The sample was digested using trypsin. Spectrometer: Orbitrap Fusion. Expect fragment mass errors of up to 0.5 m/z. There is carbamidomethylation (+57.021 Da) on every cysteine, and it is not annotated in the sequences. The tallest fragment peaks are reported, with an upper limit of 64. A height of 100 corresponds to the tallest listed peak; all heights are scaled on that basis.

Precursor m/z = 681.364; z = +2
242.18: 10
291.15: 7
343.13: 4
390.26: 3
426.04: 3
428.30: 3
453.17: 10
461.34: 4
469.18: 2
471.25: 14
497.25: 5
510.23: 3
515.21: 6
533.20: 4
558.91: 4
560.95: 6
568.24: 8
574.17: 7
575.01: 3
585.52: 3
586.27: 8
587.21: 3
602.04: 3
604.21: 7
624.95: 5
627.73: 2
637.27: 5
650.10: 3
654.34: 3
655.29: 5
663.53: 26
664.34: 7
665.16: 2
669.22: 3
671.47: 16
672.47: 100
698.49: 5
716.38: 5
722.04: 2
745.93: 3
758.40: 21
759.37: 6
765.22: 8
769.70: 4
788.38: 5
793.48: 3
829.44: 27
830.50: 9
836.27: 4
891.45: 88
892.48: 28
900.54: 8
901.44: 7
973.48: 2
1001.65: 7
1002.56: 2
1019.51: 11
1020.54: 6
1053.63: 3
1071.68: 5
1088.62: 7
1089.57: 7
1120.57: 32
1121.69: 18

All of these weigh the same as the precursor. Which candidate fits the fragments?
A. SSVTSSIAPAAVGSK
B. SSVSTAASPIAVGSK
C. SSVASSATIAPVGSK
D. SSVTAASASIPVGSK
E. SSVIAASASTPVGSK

Best fit: B
The b and y ions that match come to 8 for A, 15 for B, 5 for C, 6 for D and 6 for E.

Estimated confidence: fairly confident
Peak annotations:
- 291.15: y3
- 343.13: b4-H2O
- 390.26: y4
- 461.34: y5
- 515.21: b6-H2O
- 533.20: b6
- 586.27: b7-H2O
- 587.21: b7-H2O isotope
- 604.21: b7
- 654.34: y7-NH3
- 671.47: y7
- 672.47: prec-H2O^2+
- 758.40: y8
- 759.37: y8 isotope
- 788.38: b9
- 829.44: y9
- 830.50: y9 isotope
- 900.54: y10
- 1001.65: y11
- 1002.56: y11 isotope
- 1053.63: b12-H2O
- 1088.62: y12